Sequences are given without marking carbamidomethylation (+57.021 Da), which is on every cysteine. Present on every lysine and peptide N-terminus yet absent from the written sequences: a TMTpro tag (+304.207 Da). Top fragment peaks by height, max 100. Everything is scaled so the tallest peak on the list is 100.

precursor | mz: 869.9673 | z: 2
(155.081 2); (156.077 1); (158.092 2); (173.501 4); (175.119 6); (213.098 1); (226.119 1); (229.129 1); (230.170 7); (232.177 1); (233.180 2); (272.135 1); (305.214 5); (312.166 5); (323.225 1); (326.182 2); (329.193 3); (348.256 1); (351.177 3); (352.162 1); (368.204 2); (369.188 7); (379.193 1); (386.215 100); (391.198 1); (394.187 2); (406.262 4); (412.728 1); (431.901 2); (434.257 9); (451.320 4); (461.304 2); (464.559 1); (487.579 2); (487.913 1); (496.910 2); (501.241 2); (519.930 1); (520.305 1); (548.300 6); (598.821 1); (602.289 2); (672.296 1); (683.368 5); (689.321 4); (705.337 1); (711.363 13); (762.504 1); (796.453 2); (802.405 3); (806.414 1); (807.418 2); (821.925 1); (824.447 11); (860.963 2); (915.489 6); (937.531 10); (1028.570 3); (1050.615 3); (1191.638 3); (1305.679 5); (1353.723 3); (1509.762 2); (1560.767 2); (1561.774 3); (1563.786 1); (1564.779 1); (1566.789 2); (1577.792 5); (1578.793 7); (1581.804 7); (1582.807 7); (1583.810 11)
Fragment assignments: 175.119 (y1), 329.193 (y3), 386.215 (y4), 501.241 (y5), 602.289 (y6), 689.321 (y7), 802.405 (y8), 915.489 (y9), 1028.570 (y10), 1191.638 (y11), 1305.679 (y12), 434.257 (b1), 548.300 (b2), 711.363 (b3), 824.447 (b4), 937.531 (b5), 1050.615 (b6), 1353.723 (b9), 158.092 (y1-NH3), 312.166 (y3-NH3), 368.204 (y4-H2O), 369.188 (y4-NH3), 672.296 (y7-NH3), 807.418 (b4-NH3), 406.262 (a1), 520.305 (a2), 683.368 (a3), 796.453 (a4), 860.963 (prec-H2O++), 155.081 (internal-GP), 391.198 (internal-NYI), 305.214 (intact tag)
Top hit: ENYILLSTDGPGR
Conf.: 99%
Modified residues: only the fixed ones | Monoisotopic mass: 1737.9222 Da | Error: -1.2 ppm | Bond coverage: 11 of 12 | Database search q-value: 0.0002 | Residues the ladder does not order: P11-G12

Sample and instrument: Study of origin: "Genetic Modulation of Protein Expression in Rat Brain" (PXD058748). The biological source of the sample is Rattus norvegicus. Conditions of this sample: material: whole brain. The protease used was trypsin. Setup: Orbitrap Fusion, HCD.